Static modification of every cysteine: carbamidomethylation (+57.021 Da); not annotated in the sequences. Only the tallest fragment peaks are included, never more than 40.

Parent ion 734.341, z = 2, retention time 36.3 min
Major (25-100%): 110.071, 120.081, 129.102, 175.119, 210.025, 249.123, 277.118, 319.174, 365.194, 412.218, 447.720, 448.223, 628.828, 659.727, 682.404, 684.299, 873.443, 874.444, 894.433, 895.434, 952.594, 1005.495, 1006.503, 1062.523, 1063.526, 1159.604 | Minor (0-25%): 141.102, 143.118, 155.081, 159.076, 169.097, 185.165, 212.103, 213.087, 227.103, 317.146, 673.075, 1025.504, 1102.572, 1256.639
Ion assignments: -
ID: unidentified

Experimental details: The sample was sourced from Mus musculus. Sample conditions: material: keratinocytes; genotype: Cre-inducible TurboID-MAP3K1 transgenic. Digestion was done with trypsin. How were the spectra acquired? On Orbitrap Eclipse, using HCD.